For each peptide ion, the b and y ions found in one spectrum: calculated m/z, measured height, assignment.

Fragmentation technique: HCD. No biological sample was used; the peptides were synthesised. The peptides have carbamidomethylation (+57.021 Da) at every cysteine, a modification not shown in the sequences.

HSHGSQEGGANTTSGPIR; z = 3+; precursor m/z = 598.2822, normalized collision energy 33
175.12(13) (y1) / 181.58(1) (b3^2) / 193.13(3) (y3^2) / 210.09(1) (b4^2) / 225.10(17) (b2)
253.61(5) (b5^2) / 288.20(1) (y2) / 315.68(1) (y6^2) / 317.64(27) (b6^2) / 362.16(6) (b3)
382.16(30) (b7^2) / 385.26(13) (y3) / 410.67(36) (b8^2) / 419.18(5) (b4) / 439.18(80) (b9^2)
442.28(41) (y4) / 474.70(26) (b10^2) / 506.21(12) (b5) / 529.31(100) (y5) / 531.72(23) (b11^2)
582.24(8) (b12^2) / 630.36(86) (y6) / 634.27(16) (b6) / 731.40(55) (y7) / 763.31(18) (b7)
820.33(9) (b8) / 845.45(54) (y8) / 877.35(22) (b9) / 916.48(11) (y9) / 948.39(25) (b10)
973.51(13) (y10) / 1030.53(23) (y11) / 1062.43(9) (b11) / 1159.57(6) (y12)

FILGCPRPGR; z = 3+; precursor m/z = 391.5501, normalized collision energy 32
165.10(1) (y3^2) / 175.12(9) (y1) / 261.16(3) (b2) / 291.68(6) (y5^2) / 329.19(7) (y3)
371.69(3) (y6^2) / 400.20(19) (y7^2) / 456.75(100) (y8^2) / 513.29(17) (y9^2) / 582.35(3) (y5)
799.40(1) (y7)

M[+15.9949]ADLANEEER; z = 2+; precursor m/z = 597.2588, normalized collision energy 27
175.12(8) (y1) / 219.08(71) (b2) / 304.16(16) (y2) / 334.11(64) (b3) / 338.65(1) (y5^2)
374.17(1) (y6^2) / 430.71(2) (y7^2) / 433.20(14) (y3) / 447.19(22) (b4) / 488.22(1) (y8^2)
518.23(12) (b5) / 523.74(1) (y9^2) / 562.25(17) (y4) / 632.27(2) (b6) / 676.29(64) (y5)
747.33(100) (y6) / 761.31(2) (b7) / 860.41(54) (y7) / 890.36(1) (b8) / 975.44(74) (y8)
1019.40(1) (b9) / 1046.47(17) (y9)

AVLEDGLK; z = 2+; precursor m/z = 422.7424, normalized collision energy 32
147.11(13) (y1) / 171.11(30) (b2) / 260.20(6) (y2) / 284.20(2) (b3) / 317.22(32) (y3)
337.69(2) (y6^2) / 413.24(1) (b4) / 432.25(26) (y4) / 528.27(4) (b5) / 561.29(30) (y5)
674.37(100) (y6) / 773.44(5) (y7)

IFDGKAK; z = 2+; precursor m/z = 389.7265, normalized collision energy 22
147.11(26) (y1) / 218.15(2) (y2) / 261.16(25) (b2) / 333.18(9) (y6^2) / 376.19(3) (b3)
403.27(11) (y4) / 518.29(88) (y5) / 561.30(7) (b5) / 632.34(19) (b6) / 665.36(100) (y6)

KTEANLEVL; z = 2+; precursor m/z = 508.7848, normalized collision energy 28
132.10(47) (y1) / 230.15(1) (b2) / 231.17(40) (y2) / 272.64(1) (b5^2) / 329.18(5) (b6^2)
359.19(2) (b3) / 360.21(1) (y3) / 393.70(19) (b7^2) / 430.23(3) (b4) / 443.24(2) (b8^2)
473.30(1) (y4) / 544.27(11) (b5) / 657.36(24) (b6) / 658.38(5) (y6) / 786.40(100) (b7)
885.47(49) (b8)

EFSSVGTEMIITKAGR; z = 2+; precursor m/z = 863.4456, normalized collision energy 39
175.12(38) (y1) / 232.14(13) (y2) / 277.12(28) (b2) / 303.18(28) (y3) / 431.27(15) (y4)
532.32(40) (y5) / 645.40(40) (y6) / 758.49(31) (y7) / 889.53(40) (y8) / 1018.57(26) (y9)
1119.62(24) (y10) / 1176.64(100) (y11) / 1275.71(12) (y12) / 1362.74(10) (y13) / 1449.77(9) (y14)

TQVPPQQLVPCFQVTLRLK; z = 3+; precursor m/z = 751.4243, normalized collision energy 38
147.11(10) (y1) / 230.11(100) (b2) / 260.20(2) (y2) / 329.18(11) (b3) / 416.30(3) (y3)
529.38(5) (y4) / 630.43(15) (y5) / 631.36(11) (y10^2) / 729.50(13) (y6) / 779.40(5) (b7)
857.56(11) (y7) / 892.49(3) (b8) / 914.02(4) (y15^2) / 962.55(30) (y16^2) / 1004.63(8) (y8)
1164.66(4) (y9) / 1261.71(66) (y10) / 1360.78(10) (y11) / 1473.86(7) (y12) / 1601.92(3) (y13)

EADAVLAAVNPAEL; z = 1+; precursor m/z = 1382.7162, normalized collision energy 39
132.10(2) (y1) / 201.09(41) (b2) / 261.14(7) (y2) / 316.11(65) (b3) / 332.18(5) (y3)
387.15(100) (b4) / 429.23(29) (y4) / 486.22(57) (b5) / 543.28(7) (y5) / 599.30(25) (b6)
670.34(26) (b7) / 713.38(1) (y7) / 741.38(8) (b8)

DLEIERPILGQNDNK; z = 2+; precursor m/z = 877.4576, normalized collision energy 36
147.11(35) (y1) / 229.12(100) (b2) / 261.16(86) (y2) / 358.16(84) (b3) / 376.18(18) (y3)
471.24(15) (b4) / 490.23(16) (y4) / 600.29(9) (b5) / 675.31(23) (y6) / 756.39(38) (b6)
788.39(9) (y7) / 819.94(5) (y14^2) / 853.44(8) (b7) / 966.53(28) (b8) / 998.53(14) (y9)
1079.61(31) (b9) / 1136.63(35) (b10) / 1154.63(12) (y10) / 1264.69(21) (b11) / 1283.67(13) (y11)
1378.73(21) (b12) / 1396.75(13) (y12) / 1493.76(44) (b13) / 1607.80(7) (b14)

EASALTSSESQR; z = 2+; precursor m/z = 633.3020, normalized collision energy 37
175.12(14) (y1) / 201.09(16) (b2) / 288.12(12) (b3) / 303.18(4) (y2) / 347.16(1) (y6^2)
359.16(7) (b4) / 390.21(20) (y3) / 397.69(1) (y7^2) / 454.23(3) (y8^2) / 472.24(2) (b5)
519.25(7) (y4) / 573.29(1) (b6) / 606.28(22) (y5) / 693.32(55) (y6) / 747.35(1) (b8)
794.36(100) (y7) / 907.45(35) (y8) / 978.49(12) (y9) / 1065.52(15) (y10) / 1136.55(1) (y11)

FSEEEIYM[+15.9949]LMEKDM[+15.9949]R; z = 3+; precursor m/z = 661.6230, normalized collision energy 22
235.11(25) (b2) / 322.15(8) (y2) / 364.15(4) (b3) / 493.19(8) (b4) / 543.24(8) (y8^2)
622.24(3) (b5) / 624.77(37) (y9^2) / 681.32(26) (y10^2) / 735.32(2) (b6) / 745.84(40) (y11^2)
810.36(46) (y12^2) / 874.88(100) (y13^2) / 918.40(72) (y14^2)

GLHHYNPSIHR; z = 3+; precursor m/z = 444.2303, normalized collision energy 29
156.59(4) (y2^2) / 171.11(5) (b2) / 175.12(26) (y1) / 213.13(2) (y3^2) / 304.65(4) (b5^2)
305.18(94) (y5^2) / 308.17(17) (b3) / 312.18(39) (y2) / 361.67(61) (b6^2) / 410.20(14) (b7^2)
425.26(62) (y3) / 445.23(23) (b4) / 453.71(10) (b8^2) / 512.29(47) (y4) / 580.79(28) (y9^2)
608.29(19) (b5) / 609.35(100) (y5) / 722.34(37) (b6) / 886.45(7) (y7) / 906.42(3) (b8)
1019.51(2) (b9)

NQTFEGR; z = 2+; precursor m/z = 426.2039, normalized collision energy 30
175.12(45) (y1) / 232.14(47) (y2) / 243.11(17) (b2) / 361.18(43) (y3) / 508.25(57) (y4)
609.30(100) (y5)